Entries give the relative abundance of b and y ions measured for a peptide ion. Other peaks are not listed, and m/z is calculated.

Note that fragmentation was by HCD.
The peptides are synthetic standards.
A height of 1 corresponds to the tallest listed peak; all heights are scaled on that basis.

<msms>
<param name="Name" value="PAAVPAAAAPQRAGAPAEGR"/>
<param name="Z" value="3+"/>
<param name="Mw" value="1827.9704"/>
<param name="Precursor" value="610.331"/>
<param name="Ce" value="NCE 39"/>
<mass_to_charge>169.097 175.119 181.095 232.140 240.134 339.203 529.273 555.294 590.813 626.331 657.331 661.850 697.368 728.369 745.895 795.429 830.948 866.466</mass_to_charge>
<abundance>0.496 0.120 0.018 0.176 0.889 0.069 0.041 0.049 0.038 0.039 0.031 0.063 0.082 0.046 1.000 0.058 0.087 0.064</abundance>
<ann>"b2" "y1" "y3++" "y2" "b3" "b4" "y5" "y11++" "y12++" "y13++" "y7" "y14++" "y15++" "y8" "y16++" "y17++" "y18++" "y19++"</ann>
</msms>

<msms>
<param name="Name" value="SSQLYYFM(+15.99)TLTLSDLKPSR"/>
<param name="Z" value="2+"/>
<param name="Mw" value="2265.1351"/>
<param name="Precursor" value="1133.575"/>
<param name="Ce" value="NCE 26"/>
<mass_to_charge>303.130 359.204 416.214 487.299 579.277 600.383 742.341 802.442 844.440 915.526 925.971 982.514 1016.573 1046.543 1230.705 1377.741 1524.809 1687.872</mass_to_charge>
<abundance>0.152 1.000 0.396 0.265 0.348 0.483 0.151 0.140 0.089 0.290 0.346 0.132 0.397 0.110 0.250 0.110 0.153 0.116</abundance>
<ann>"b3" "y3" "b4" "y4" "b5" "y5" "b6" "y7" "y14++" "y8" "y15++" "y16++" "y9" "y17++" "y11" "y12" "y13" "y14"</ann>
</msms>

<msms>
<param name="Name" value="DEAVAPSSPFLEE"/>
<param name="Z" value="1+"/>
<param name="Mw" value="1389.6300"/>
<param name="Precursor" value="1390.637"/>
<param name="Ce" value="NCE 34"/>
<mass_to_charge>148.060 245.077 277.103 316.114 390.187 415.182 486.219 537.255 583.272 634.308 670.304 721.340 757.336 808.372 854.389 905.425 976.462 1001.457 1114.542</mass_to_charge>
<abundance>0.014 0.219 0.055 0.674 0.193 0.382 0.222 0.049 0.017 1.000 0.008 0.190 0.045 0.010 0.005 0.454 0.152 0.008 0.006</abundance>
<ann>"y1" "b2" "y2" "b3" "y3" "b4" "b5" "y4" "b6" "y5" "b7" "y6" "b8" "y7" "b9" "y8" "y9" "b10" "b11"</ann>
</msms>

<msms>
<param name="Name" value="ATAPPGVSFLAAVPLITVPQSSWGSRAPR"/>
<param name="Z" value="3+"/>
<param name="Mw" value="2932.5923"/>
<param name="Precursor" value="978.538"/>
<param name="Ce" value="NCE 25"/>
<mass_to_charge>173.092 175.119 272.172 341.182 438.235 594.325 614.813 681.357 771.413 827.955 876.481 926.015 961.534 997.053 1012.546 1053.595 1083.583 1127.129 1170.645 1220.179 1228.618 1248.690 1297.216 1345.742</mass_to_charge>
<abundance>0.034 0.078 0.052 0.120 0.072 0.307 0.080 0.055 0.043 0.043 0.332 0.163 0.377 0.388 0.045 0.273 0.053 0.273 1.000 0.106 0.052 0.084 0.911 0.312</abundance>
<ann>"b2" "y1" "y2" "b4" "b5" "b7" "y11++" "b8" "y14++" "y15++" "y16++" "y17++" "y18++" "y19++" "b11" "y20++" "b12" "y21++" "y22++" "y23++" "y11" "y24++" "y25++" "y26++"</ann>
</msms>

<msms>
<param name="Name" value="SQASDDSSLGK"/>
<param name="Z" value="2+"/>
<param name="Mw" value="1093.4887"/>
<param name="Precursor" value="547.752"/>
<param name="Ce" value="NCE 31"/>
<mass_to_charge>147.113 204.134 216.098 287.135 317.218 404.250 491.282 606.309 721.336 808.368 879.405</mass_to_charge>
<abundance>0.083 0.143 0.708 0.113 0.098 0.067 0.114 0.136 0.098 0.475 1.000</abundance>
<ann>"y1" "y2" "b2" "b3" "y3" "y4" "y5" "y6" "y7" "y8" "y9"</ann>
</msms>